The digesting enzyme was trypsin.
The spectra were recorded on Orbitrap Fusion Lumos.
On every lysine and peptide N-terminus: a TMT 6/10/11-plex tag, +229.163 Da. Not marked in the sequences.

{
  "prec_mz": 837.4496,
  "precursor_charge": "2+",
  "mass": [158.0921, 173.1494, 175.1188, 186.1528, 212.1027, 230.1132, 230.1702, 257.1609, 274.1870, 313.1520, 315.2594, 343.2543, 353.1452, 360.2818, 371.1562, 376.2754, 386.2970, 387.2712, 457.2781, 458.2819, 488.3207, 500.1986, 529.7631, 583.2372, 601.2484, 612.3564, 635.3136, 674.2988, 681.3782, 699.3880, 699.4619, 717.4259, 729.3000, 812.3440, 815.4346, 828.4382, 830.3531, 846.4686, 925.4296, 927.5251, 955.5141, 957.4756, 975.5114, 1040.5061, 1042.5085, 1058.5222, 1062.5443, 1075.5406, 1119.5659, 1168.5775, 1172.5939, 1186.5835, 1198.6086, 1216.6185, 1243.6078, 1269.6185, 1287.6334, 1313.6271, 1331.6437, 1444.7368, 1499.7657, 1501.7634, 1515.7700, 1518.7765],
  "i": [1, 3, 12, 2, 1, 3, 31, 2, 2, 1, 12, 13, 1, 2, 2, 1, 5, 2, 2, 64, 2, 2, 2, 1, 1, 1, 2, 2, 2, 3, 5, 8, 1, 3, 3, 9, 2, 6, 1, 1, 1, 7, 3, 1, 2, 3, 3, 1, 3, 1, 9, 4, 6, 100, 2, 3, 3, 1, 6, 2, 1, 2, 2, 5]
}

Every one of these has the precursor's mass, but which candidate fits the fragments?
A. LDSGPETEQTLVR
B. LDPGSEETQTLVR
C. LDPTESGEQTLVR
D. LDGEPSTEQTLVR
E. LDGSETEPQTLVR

Final answer: B, LDPGSEETQTLVR. Matched b and y ions per candidate: 16 for A, 20 for B, 13 for C, 14 for D and 12 for E.

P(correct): 99%
Annotated peaks: y1-17 158.0921, y1 175.1188, int. TQ-18 212.1027, int. TQ 230.1132, cleaved tag 230.1702, y2-17 257.1609, y2 274.1870, a1 315.2594, b1 343.2543, int. PGSE 371.1562, y3 387.2712, b2 458.2819, y4 488.3207, int. PGSEE 500.1986, int. PGSEET 601.2484, b4 612.3564, b5-18 681.3782, b5 699.3880, y6 717.4259, b6 828.4382, y7 846.4686, b7 957.4756, y8 975.5114, b8-18 1040.5061, b8 1058.5222, y9 1062.5443, y10 1119.5659, b9-18 1168.5775, b9 1186.5835, y11-18 1198.6086, y11 1216.6185, b10-18 1269.6185, b10 1287.6334, y12-18 1313.6271, y12 1331.6437